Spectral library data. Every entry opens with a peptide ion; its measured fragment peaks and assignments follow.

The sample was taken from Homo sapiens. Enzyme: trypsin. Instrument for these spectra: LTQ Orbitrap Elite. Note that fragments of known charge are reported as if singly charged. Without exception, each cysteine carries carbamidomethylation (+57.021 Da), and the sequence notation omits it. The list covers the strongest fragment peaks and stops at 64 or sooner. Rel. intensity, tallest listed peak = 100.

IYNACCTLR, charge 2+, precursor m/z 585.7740
{113.0499, 1}
{119.0493, 1}
{129.1029, 2}
{133.0427, 2} [Imm-C(cam)]
{136.0757, 58} [Imm-Y]
{147.1134, 1}
{157.0975, 2}
{158.0933, 4} [y1-NH3]
{175.1190, 7} [y1]
{178.0546, 2}
{180.1136, 2}
{181.0983, 5}
{186.0877, 2} [int(NA)]
{208.1078, 7}
{209.0928, 5}
{226.1570, 2}
{244.1658, 13}
{249.1597, 53} [a2]
{260.1051, 2}
{277.1545, 18} [b2]
{278.1149, 9} [int(YN)]
{288.2048, 1} [y2]
{306.1443, 2}
{349.1519, 3} [int(YNA)]
{389.2508, 3} [y3]
{391.1963, 10} [b3]
{447.7016, 3} [y7++]
{457.2050, 5}
{464.2462, 3}
{473.7509, 8}
{478.2440, 1}
{520.7181, 4} [y8-NH3++]
{522.2791, 3}
{529.2347, 4} [y8++]
{542.3053, 1}
{549.2838, 11} [y4]
{557.3342, 1}
{578.2562, 2}
{634.3572, 7}
{692.2831, 2} [y5-NH3]
{709.3116, 31} [y5]
{719.2657, 1}
{780.3492, 34} [y6]
{790.3331, 2}
{816.3246, 1}
{849.4415, 3}
{860.3615, 2}
{877.3687, 9} [y7-NH3]
{894.3920, 100} [y7]
{905.3663, 2}
{910.4391, 4}
{946.5028, 11}
{1040.4310, 5} [y8-NH3]
{1057.4535, 26} [y8]
{1059.4667, 3}
{1068.4272, 2}
{1153.6033, 25}
Confidence: confident, 99%

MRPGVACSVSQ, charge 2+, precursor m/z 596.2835
{118.9984, 15}
{120.0810, 12}
{129.1023, 6}
{130.0500, 31} [y1-NH3]
{147.0766, 70} [y1]
{160.0426, 7}
{170.0446, 5}
{175.1178, 6}
{176.0192, 6}
{178.0532, 57}
{187.0426, 8}
{199.0724, 11}
{203.0194, 82}
{205.0537, 9}
{207.1134, 6}
{210.0256, 18}
{216.0985, 8} [y2-H2O]
{217.0811, 28} [y2-NH3]
{234.1084, 100} [y2]
{247.1103, 5}
{262.0547, 5}
{271.1228, 32} [b2-NH3]
{288.1486, 25} [b2]
{289.1944, 5}
{358.0663, 6}
{375.6915, 10}
{380.0634, 5}
{387.1987, 10}
{398.0738, 5}
{430.1979, 11} [b8++]
{456.7273, 7}
{461.7316, 11}
{465.7310, 6}
{475.0018, 7}
{479.7316, 7} [b9++]
{483.2198, 8}
{506.3107, 7}
{523.2544, 9} [b10++]
{541.2914, 8} [b5]
{587.2744, 5} [prec-H2O++]
{612.3243, 9} [b6]
{630.3319, 6}
{681.3620, 6}
{768.3790, 15}
{772.3622, 8} [b7]
{777.3917, 74}
{831.3908, 7} [a8]
{841.3827, 13} [b8-H2O]
{859.3901, 34} [b8]
{904.4213, 14} [y9]
{930.4681, 59} [a9]
{940.4489, 17} [b9-H2O]
{958.4593, 91} [b9]
{1045.4917, 32} [b10]
{1456.7148, 17}
Confidence: confident, 99%

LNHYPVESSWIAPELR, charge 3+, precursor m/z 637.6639
{110.4439, 5}
{120.0812, 13}
{130.0656, 14}
{132.0810, 5}
{136.0755, 34} [Imm-Y]
{159.0916, 58} [Imm-W]
{175.1196, 7} [y1]
{185.2877, 7}
{201.1237, 18} [int(VE-CO)]
{229.1187, 6} [int(VE)]
{248.0693, 6}
{257.6537, 16} [y4++]
{272.1785, 6}
{288.2035, 13} [y2]
{365.1986, 7} [b3]
{447.2526, 9}
{496.2382, 7}
{500.2630, 8} [a4]
{514.3015, 62} [y4]
{524.2720, 10}
{528.2593, 12} [b4]
{529.2503, 7}
{585.3352, 100} [y5]
{594.3043, 13} [y10++]
{611.2589, 6}
{686.3137, 11} [int(PVESSW)]
{690.3546, 22} [b12-H2O++]
{698.4172, 52} [y6]
{724.3828, 6} [b6]
{743.8135, 7}
{754.3332, 9}
{777.3907, 41}
{884.4925, 9} [y7]
{908.3929, 14}
{917.3946, 7}
{991.4223, 6}
{1009.4709, 19} [b9-H2O]
{1027.4802, 18} [b9]
{1080.4606, 9}
{1686.7194, 46}
Confidence: confident, 99%